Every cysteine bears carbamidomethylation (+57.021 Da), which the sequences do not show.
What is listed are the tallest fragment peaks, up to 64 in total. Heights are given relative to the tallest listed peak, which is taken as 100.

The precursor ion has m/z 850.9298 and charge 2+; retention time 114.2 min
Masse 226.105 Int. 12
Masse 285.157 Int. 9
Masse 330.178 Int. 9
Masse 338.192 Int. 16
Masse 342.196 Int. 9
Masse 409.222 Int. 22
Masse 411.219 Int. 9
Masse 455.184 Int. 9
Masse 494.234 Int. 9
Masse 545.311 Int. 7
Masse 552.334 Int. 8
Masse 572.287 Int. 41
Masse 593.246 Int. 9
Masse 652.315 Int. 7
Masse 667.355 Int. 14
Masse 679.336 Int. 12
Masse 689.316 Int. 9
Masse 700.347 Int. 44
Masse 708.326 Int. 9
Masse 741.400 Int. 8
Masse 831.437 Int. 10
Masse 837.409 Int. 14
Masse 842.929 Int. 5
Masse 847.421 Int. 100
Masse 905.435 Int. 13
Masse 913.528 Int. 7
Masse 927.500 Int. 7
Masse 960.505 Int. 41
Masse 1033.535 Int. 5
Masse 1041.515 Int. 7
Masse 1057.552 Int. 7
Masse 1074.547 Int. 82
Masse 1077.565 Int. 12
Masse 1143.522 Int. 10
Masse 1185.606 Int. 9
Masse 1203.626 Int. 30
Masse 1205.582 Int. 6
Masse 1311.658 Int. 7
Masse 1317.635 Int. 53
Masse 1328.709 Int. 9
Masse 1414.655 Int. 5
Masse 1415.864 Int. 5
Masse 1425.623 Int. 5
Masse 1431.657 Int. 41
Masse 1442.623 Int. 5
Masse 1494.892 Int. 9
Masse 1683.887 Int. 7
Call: VGINNENLFQYAYR
Confidence: near certain
Modified residues: none | Precursor error: +7.8 ppm | Matched intensity: 52% | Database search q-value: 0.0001 | Protein: Galectin (lgals3.L, Q7ZSY1) | Protein positions: 222-235 | Order not shown by the fragments: V1-N4, N5-E6, A12-R14
Explained peaks:
Masse 226.105 Int. 12 "n/a"
Masse 285.157 Int. 9 "int. GIN"
Masse 330.178 Int. 9 "n/a"
Masse 338.192 Int. 16 "n/a"
Masse 342.196 Int. 9 "n/a"
Masse 409.222 Int. 22 "y3"
Masse 411.219 Int. 9 "n/a"
Masse 455.184 Int. 9 "n/a"
Masse 494.234 Int. 9 "n/a"
Masse 545.311 Int. 7 "n/a"
Masse 552.334 Int. 8 "n/a"
Masse 572.287 Int. 41 "y4"
Masse 593.246 Int. 9 "n/a"
Masse 652.315 Int. 7 "n/a"
Masse 667.355 Int. 14 "n/a"
Masse 679.336 Int. 12 "n/a"
Masse 689.316 Int. 9 "n/a"
Masse 700.347 Int. 44 "y5"
Masse 708.326 Int. 9 "n/a"
Masse 741.400 Int. 8 "n/a"
Masse 831.437 Int. 10 "n/a"
Masse 837.409 Int. 14 "b8-NH3"
Masse 842.929 Int. 5 "n/a"
Masse 847.421 Int. 100 "y6"
Masse 905.435 Int. 13 "n/a"
Masse 913.528 Int. 7 "n/a"
Masse 927.500 Int. 7 "n/a"
Masse 960.505 Int. 41 "y7"
Masse 1033.535 Int. 5 "n/a"
Masse 1041.515 Int. 7 "n/a"
Masse 1057.552 Int. 7 "n/a"
Masse 1074.547 Int. 82 "y8"
Masse 1077.565 Int. 12 "n/a"
Masse 1143.522 Int. 10 "n/a"
Masse 1185.606 Int. 9 "n/a"
Masse 1203.626 Int. 30 "n/a"
Masse 1205.582 Int. 6 "n/a"
Masse 1311.658 Int. 7 "n/a"
Masse 1317.635 Int. 53 "y10"
Masse 1328.709 Int. 9 "n/a"
Masse 1414.655 Int. 5 "y11-NH3"
Masse 1415.864 Int. 5 "n/a"
Masse 1425.623 Int. 5 "n/a"
Masse 1431.657 Int. 41 "n/a"
Masse 1442.623 Int. 5 "n/a"
Masse 1494.892 Int. 9 "n/a"
Masse 1683.887 Int. 7 "n/a"

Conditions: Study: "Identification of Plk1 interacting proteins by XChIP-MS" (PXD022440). The sample was taken from Xenopus laevis. Formaldehyde cross-linked nuclei, sonication, immunoprecipitation with anti-Plk1 or pre-immune serum on protein A Sepharose, short SDS-PAGE, in-gel trypsin digestion; nanoRSLC C18 75 cm, 180 min gradient, TripleTOF 4600, DDA top 20 CID. Conditions of this sample: material: chromatin immunoprecipitate from sperm nuclei replicated in egg extract; extract: formaldehyde cross-linked chromatin immunoprecipitation, in-gel tryptic digest. Digestion: trypsin. The measurements were made on TripleTOF 4600.